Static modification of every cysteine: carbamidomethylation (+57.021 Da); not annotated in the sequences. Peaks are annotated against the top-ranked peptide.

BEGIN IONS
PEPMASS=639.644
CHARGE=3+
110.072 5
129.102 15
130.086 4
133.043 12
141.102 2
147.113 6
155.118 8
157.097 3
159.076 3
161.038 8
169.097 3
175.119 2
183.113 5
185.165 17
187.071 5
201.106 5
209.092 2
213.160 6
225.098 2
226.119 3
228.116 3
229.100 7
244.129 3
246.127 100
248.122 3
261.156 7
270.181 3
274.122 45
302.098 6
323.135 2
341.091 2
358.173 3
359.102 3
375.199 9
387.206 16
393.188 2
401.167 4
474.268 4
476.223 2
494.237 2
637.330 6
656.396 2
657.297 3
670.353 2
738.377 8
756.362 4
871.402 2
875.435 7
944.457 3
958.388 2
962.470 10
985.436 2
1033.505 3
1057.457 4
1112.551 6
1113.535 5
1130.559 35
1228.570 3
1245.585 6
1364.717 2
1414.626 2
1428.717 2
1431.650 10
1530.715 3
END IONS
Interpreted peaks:
147.11: y1
261.16: y2
375.20: y3
474.27: y4
637.33: y5
738.38: y6
875.44: y7
962.47: y8
1033.51: y9
1130.56: y10
1245.59: y11
1431.65: y13
1530.72: y14
274.12: b2
387.21: b3
129.10: y1-H2O
130.09: y1-NH3
244.13: y2-NH3
358.17: y3-NH3
944.46: y8-H2O
1112.55: y10-H2O
1113.54: y10-NH3
1228.57: y11-NH3
1414.63: y13-NH3
133.04: a1
246.13: a2
141.10: PA-CO internal
157.10: VG internal
159.08: AS internal
169.10: PA internal
185.17: LV-CO internal
187.07: GE internal
213.16: LV internal
225.10: SH internal
270.18: LVG internal
302.10: GED internal
393.19: PASH internal
401.17: VGED internal
494.24: PASHT internal
657.30: PASHTY internal
110.07: immonium H
Peptide call: CILVGEDPASHTYVNNK
Match probability: 0.99
PTMs: only the fixed ones; Molecular formula: C82H129N23O28S; Intensity explained: 84%; Bond coverage: 14 of 16; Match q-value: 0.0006; Source protein: methenyltetrahydrofolate cyclohydrolase (LOC118273948, A0A2H1VMW1); Residues: 69-85; Organism: Spodoptera frugiperda; Observed mass: 1915.910 Da

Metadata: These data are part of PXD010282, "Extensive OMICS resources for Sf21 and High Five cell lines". Species in the dataset: Spodoptera frugiperda and Trichoplusia ni. Sample details: strain: Sf21; material: cells; extract: tryptic peptides, high pH reversed-phase prefractionated; method: MaxQuant Andromeda peak list, HCD FTMS. Proteolytic enzyme: trypsin. The peak lists were processed by MaxQuant, which moves fragments of known charge to their 1+ m/z.